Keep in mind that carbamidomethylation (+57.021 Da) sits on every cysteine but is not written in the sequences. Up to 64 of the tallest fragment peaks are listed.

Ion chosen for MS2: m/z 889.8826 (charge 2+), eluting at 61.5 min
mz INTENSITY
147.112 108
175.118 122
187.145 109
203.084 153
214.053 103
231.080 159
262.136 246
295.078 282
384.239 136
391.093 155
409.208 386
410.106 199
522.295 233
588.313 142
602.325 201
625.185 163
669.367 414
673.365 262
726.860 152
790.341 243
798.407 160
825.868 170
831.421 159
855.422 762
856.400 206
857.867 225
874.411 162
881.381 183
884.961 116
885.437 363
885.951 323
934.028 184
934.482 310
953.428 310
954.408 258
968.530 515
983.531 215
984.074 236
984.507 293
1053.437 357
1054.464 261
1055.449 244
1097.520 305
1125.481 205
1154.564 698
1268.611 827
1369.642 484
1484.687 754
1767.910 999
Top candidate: M(ox)M(ox)DTNGELGEFLFDK
Chance of being right: 0.99
PTMs: oxidation on M1 and oxidation on M2 | Elemental formula: C76H115N17O28S2 | Precursor mass error: -1.8 ppm | Backbone bonds with an ion: 11 of 14 | Measured neutral mass: 1777.751 Da | Residues whose order the peaks leave open: G6-L8
Identified fragments: 147.112 [y1], 231.080 [b2-CH4SO], 262.136 [y2], 295.078 [b2], 409.208 [y3], 410.106 [b3], 522.295 [y4], 625.185 [b5], 669.367 [y5], 798.407 [y6], 855.422 [y7], 881.381 [prec-NH3^2], 1154.564 [y10], 1268.611 [y11], 1369.642 [y12], 1484.687 [y13]

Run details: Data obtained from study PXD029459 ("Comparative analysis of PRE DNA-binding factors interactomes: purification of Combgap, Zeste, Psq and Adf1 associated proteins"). Taxon: Drosophila melanogaster. The protease used was trypsin. The experiment used Orbitrap Fusion Lumos as its mass spectrometer.